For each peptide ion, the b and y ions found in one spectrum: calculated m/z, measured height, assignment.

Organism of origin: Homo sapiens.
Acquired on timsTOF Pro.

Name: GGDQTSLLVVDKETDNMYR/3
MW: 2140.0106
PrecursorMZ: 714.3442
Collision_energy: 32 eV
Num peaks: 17
528.7426 40 y8^2
583.2657 64 y4
635.7902 67 y10^2
685.3245 57 y11^2
698.2927 50 y5
741.8665 48 y12^2
772.3835 48 b8
798.4085 39 y13^2
799.3403 42 y6
841.9246 41 y14^2
892.4484 100 y15^2
928.3829 56 y7
956.4777 45 y16^2
1013.9911 42 y17^2
1056.4779 21 y8
1171.5048 25 y9
1270.5732 31 y10

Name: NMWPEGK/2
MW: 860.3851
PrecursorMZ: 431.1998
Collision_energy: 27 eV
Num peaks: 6
246.0907 55 b2
333.1768 63 y3
430.2296 100 y4
432.1700 57 b3
616.3090 48 y5
747.3494 49 y6

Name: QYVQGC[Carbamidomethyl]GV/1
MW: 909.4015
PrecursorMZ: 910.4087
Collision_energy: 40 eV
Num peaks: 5
335.1384 75 y3
520.2184 69 y5
619.2868 69 y6
736.3083 71 b6
793.3298 100 b7

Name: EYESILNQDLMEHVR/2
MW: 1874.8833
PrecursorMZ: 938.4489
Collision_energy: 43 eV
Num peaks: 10
411.2463 56 y3
540.2889 66 y4
622.2719 65 b5
735.3560 16 b6
899.4404 29 y7
977.4575 13 b8
1027.4989 100 y8
1092.4844 17 b9
1141.5419 31 y9
1254.6260 43 y10